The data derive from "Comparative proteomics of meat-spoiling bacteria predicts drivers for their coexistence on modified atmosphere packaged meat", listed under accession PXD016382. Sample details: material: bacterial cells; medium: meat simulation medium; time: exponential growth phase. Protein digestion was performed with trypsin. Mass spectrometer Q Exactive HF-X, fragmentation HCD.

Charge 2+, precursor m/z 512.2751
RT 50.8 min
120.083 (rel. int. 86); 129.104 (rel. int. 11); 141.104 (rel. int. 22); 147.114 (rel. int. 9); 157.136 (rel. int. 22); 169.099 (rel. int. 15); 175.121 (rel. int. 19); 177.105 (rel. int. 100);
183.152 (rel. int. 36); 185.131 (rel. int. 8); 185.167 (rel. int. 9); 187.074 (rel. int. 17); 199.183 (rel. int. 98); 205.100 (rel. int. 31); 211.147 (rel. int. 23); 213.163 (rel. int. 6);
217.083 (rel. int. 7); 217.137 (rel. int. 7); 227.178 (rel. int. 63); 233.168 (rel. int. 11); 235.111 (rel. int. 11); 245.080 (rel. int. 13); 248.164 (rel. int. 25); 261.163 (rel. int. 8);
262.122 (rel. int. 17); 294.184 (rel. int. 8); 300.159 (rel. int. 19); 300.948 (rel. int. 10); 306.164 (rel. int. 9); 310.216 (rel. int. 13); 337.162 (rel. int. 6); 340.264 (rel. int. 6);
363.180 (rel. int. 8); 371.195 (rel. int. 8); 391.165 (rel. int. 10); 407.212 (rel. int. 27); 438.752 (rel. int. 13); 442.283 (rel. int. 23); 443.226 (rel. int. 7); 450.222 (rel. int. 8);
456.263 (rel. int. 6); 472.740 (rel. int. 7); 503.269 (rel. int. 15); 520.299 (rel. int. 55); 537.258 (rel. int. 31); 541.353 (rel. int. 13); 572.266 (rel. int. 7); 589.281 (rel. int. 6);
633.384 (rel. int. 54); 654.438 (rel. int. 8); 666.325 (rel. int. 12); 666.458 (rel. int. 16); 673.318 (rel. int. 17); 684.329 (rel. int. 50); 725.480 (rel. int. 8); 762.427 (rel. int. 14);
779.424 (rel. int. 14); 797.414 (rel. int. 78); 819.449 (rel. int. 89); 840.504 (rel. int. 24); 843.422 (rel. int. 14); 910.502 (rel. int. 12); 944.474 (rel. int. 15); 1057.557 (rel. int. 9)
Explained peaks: 175.121: y1 +R, 306.164: y2 +M, 407.212: y3 +T, 520.299: y4 +I, 633.384: y5 +I, 762.427: y6 +E, 819.449: y7 +G, 205.100: b2 +GF, 262.122: b3 +G, 391.165: b4 +E, 177.105: a2, 503.269: prec-18^2+, 300.159: internal GEI, 120.083: F immonium
Candidate: GFGEIITMR (99%)
Mods: none
Molecular formula: C45H74N12O13S
Monoisotopic mass: 1022.5219 Da
Matched intensity: 38%
Bonds covered: 7 of 8
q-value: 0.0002
Source protein: Bifunctional metallophosphatase/5'-nucleotidase (RAK27_07115, A0AAW9K0N5)
Residues: 361-369
Order not fixed by the main ion series: G1-F2
Apparently also in the isolation window: LLLFSSDTK (2+, m/z 512.30): 147.114: y1, 227.178: b2, 248.164: y2, 340.264: b3, 450.222: y4, 537.258: y5, 684.329: y6, 797.414: y7, 910.502: y8